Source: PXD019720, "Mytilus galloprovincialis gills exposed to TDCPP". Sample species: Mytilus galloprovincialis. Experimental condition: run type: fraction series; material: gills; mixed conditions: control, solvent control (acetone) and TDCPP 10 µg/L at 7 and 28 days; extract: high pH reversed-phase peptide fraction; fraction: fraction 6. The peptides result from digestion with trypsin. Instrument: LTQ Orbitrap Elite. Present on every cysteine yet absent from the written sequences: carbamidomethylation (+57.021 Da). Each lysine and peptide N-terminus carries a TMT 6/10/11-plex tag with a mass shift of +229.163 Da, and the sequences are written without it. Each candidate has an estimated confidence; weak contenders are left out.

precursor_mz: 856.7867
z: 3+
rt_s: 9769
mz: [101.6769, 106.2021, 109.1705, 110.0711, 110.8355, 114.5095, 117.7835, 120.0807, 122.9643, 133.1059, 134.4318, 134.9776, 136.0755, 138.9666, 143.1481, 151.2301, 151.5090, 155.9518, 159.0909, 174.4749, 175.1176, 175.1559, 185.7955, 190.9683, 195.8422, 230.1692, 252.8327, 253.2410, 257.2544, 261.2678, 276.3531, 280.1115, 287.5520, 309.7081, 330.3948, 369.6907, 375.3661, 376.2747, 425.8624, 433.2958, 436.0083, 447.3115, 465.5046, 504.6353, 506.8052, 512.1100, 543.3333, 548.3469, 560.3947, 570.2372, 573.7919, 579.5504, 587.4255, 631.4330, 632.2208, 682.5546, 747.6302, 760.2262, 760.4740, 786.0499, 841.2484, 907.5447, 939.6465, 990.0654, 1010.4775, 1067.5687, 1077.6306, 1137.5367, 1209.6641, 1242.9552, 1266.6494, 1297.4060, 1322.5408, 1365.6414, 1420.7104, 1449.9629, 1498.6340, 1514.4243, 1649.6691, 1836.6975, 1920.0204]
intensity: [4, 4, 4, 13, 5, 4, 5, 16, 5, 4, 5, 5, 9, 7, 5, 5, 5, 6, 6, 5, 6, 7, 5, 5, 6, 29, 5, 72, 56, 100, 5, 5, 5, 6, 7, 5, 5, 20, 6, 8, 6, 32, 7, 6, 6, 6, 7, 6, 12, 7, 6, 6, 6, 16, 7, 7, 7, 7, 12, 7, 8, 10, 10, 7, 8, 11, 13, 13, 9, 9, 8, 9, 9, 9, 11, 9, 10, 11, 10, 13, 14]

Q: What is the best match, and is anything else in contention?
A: KLFDDCYTCFEAIAK
Confidence: 0.99

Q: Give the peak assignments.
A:
Imm-F 120.0807
Imm-Y 136.0755
cleaved tag 230.1692
y1 376.2747
y2 447.3115
y3 560.3947
b1 587.4255
y4 631.4330
y5 760.4740
y6 907.5447
y7 1067.5687
b5 1077.6306

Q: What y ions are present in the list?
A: y1, y2, y3, y4, y5, y6 and y7.

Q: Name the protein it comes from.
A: Cytokine-like nuclear factor N-PAC (MGAL_10B076947, A0A8B6GPA0), residues 230 to 244.

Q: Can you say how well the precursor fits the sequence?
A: The computed m/z is 856.7864; the error is therefore +0.4 ppm.